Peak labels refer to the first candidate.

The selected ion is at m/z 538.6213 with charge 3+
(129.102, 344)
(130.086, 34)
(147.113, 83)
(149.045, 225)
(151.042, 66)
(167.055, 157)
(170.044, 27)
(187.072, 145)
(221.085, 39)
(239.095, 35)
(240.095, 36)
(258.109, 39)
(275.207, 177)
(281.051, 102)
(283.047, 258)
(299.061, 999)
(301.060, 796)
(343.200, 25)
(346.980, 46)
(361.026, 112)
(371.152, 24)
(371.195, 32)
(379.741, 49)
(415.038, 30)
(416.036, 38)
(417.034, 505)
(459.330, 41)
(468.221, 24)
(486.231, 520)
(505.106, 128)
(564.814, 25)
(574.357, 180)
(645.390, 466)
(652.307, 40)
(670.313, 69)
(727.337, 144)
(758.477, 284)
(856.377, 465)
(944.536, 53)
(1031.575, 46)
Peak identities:
147.113,y1
275.207,y2
459.330,y4
574.357,y5
645.390,y6
758.477,y7
379.741,y7++
944.536,y9
1031.575,y10
564.814,y11++
486.231,b6
670.313,b8
727.337,b9
856.377,b10
129.102,y1-H2O
130.086,y1-NH3
468.221,b6-H2O
652.307,b8-H2O
258.109,internal-ADA
371.195,internal-GELA
Sequences that fit:
1. KGGGGEPSGELADAIKK, probability 99%
Formula: C68H116N20O25
Cleavages seen: 10 of 16
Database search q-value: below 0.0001
Protein: Superoxide dismutase (sodA, A0A060HP82)
Taxon: Nitrososphaera viennensis
Neutral mass: 1612.842 Da
Residues whose order the peaks leave open: K1-E6, A14-I15

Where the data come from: Species: Nitrososphaera viennensis EN76. Conditions of this sample: strain: EN76; material: cells; treatment: copper limitation (TETA chelator); time: 13 days; extract: TRIzol protein extract. Digested with trypsin. Data were collected on Q Exactive Plus. Note that fragments of known charge are reported as if singly charged.